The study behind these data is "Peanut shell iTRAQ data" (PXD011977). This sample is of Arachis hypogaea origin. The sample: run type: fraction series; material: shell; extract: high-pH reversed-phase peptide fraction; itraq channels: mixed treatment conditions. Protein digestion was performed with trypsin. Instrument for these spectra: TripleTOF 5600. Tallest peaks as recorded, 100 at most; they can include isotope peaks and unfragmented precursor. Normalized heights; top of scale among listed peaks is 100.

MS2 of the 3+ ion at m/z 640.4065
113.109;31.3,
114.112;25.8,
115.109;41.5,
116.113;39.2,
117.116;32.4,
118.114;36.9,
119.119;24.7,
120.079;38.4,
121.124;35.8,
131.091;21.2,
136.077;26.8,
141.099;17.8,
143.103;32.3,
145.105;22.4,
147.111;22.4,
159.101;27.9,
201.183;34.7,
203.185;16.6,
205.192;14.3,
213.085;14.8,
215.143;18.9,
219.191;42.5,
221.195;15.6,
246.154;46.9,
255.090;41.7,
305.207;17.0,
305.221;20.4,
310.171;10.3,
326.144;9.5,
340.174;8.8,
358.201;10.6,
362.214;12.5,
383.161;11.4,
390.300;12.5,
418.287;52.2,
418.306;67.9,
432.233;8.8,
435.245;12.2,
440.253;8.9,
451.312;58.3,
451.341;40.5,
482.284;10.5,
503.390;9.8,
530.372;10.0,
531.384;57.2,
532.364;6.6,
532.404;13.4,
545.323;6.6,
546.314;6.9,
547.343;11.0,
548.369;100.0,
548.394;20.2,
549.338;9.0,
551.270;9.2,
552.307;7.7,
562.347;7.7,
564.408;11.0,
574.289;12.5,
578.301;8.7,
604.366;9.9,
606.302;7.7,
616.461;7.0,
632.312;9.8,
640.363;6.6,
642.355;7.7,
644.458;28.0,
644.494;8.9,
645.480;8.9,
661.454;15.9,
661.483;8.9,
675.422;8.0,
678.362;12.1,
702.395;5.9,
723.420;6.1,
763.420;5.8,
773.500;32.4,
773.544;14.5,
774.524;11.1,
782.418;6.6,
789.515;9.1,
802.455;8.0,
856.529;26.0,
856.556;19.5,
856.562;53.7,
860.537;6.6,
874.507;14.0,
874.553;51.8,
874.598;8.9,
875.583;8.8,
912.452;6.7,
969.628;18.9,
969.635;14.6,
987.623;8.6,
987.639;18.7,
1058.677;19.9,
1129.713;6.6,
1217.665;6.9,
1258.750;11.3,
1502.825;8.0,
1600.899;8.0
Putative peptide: [iTRAQ8plex]-ILLETLAAELPK[iTRAQ8plex] (confidence 0.99)
Formula: C75[13C]14H155N19[15N]2O24 | Calculated monoisotopic mass: 1918.1964 Da | Precursor error: +0.6 ppm | Share of listed intensity explained: 36% | Cleavages seen: 10 of 11 | Neutral mass: 1918.198 Da | Residues the ladder does not order: I1-L2
Peak identities: 113.109 reporter ion; 114.112 reporter ion; 115.109 reporter ion; 116.113 reporter ion; 117.116 reporter ion; 118.114 reporter ion; 119.119 reporter ion; 390.300 a1; 451.312 y1; 503.390 a2; 531.384 b2; 548.369 y2; 616.461 a3; 644.458 b3; 661.454 y3; 773.500 b4; 856.556 b5-H2O; 874.553 b5; 969.628 b6-H2O; 987.639 b6; 1058.677 b7; 1129.713 b8; 1258.750 b9